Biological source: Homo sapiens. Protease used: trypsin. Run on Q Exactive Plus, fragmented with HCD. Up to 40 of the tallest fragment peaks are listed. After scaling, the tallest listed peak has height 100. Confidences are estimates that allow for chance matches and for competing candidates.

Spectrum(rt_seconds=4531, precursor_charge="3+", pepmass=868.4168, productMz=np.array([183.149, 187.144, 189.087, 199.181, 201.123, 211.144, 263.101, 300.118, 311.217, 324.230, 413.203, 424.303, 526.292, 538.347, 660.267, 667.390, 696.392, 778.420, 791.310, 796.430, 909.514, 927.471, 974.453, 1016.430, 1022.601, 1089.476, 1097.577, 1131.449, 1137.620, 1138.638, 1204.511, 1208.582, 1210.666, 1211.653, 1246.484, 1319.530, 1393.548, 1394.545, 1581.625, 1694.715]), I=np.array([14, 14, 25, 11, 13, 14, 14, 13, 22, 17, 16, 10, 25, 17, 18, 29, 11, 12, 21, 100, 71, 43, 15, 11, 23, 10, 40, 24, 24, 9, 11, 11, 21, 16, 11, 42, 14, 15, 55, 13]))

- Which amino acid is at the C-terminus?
  The residue is lysine (K).

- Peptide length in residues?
  Peptide length = 22 residues.

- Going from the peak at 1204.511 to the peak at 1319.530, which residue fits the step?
  Gap of 115.019 observed, consistent with residue mass 115.027 for aspartate (D).

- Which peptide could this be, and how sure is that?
  TSFDDR(+10.01)LEDDDFDLIEENLGVK(+8.01)
P(correct): 0.90

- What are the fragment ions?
  y3 +GVK(+8.01) at 311.22, y4 +L at 424.30, y5 +N at 538.35, y6 +E at 667.39, y7 +E at 796.43, y8 +I at 909.51, y9 +L at 1022.60, y10 +D at 1137.62, b2 +TS at 189.09, b8 at 974.45, b9 +D at 1089.48, b10 +D at 1204.51, b11 +D at 1319.53, b11^2 at 660.27, b13 +FD at 1581.63, b13^2 at 791.31, b14 +L at 1694.72, y7-H2O at 778.42, int. FD at 263.10

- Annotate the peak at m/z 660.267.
  m/z 660.267 is labelled b11^2, which refers to the first 11 residues (TSFDDRLEDDD), charge 2+.

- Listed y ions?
  y3, y4, y5, y6, y7, y8, y9 and y10.